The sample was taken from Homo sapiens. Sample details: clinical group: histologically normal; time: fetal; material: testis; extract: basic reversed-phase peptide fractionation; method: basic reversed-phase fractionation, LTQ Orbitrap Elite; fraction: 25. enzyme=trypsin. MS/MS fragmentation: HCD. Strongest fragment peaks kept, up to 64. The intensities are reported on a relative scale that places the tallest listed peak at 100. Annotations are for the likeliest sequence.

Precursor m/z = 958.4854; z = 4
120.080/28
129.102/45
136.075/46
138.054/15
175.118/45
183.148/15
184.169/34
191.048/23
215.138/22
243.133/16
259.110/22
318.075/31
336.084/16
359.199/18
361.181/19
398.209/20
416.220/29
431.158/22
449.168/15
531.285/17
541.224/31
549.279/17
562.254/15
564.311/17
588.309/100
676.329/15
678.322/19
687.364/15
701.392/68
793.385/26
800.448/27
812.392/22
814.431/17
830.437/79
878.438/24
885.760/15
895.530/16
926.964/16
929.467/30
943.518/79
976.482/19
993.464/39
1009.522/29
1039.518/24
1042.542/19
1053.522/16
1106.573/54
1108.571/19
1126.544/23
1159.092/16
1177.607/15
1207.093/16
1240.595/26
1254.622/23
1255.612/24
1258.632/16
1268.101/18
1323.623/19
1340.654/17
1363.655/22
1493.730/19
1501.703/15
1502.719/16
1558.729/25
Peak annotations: imm(F) 120.080 | imm(Y) 136.075 | y1 175.118 | y3 361.181 | y5 531.285 | y6 588.309 | y7 701.392 | b7-H2O 793.385 | y8 830.437 | y9 943.518 | b18^2 1039.518 | y19-NH3^2 1053.522 | y10 1106.573 | y20^2 1126.544 | y11 1177.607 | y22^2 1240.595 | y27-NH3^2 1501.703
Candidate: C(+57.02)SSILLHGKEQPLDEELKDAFQNAYLELGGLGER at M+1 (80%); C(+57.02)SSILLHGKEQ(+0.98)PLDEELKDAFQNAYLELGGLGER (10%)
Protein's organism: Homo sapiens